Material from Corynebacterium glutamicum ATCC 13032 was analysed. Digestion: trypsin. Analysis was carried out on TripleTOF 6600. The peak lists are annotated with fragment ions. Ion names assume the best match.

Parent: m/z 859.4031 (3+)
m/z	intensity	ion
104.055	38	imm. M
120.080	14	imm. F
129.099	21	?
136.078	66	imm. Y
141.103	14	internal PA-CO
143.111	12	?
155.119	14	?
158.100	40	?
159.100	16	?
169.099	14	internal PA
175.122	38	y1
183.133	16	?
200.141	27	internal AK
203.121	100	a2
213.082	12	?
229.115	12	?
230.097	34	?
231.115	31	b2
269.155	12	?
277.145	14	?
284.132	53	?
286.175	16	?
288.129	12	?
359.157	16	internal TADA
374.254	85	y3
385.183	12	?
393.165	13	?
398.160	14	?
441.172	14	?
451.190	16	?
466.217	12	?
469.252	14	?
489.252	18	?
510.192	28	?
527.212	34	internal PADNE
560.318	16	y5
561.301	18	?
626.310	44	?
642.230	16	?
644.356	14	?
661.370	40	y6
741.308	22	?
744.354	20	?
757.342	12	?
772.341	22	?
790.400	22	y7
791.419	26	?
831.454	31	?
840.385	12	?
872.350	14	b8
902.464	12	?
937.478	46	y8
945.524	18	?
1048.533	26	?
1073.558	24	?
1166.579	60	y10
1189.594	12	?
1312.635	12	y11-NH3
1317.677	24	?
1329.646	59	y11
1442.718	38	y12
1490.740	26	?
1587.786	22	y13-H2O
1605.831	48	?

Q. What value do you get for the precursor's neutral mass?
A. 2575.187 Da. Working: subtract the proton mass 1.00728 from the m/z, then multiply by 3.

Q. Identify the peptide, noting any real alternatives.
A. MVDPADNEVYLYTQFETADAKR
Assignment confidence: 0.99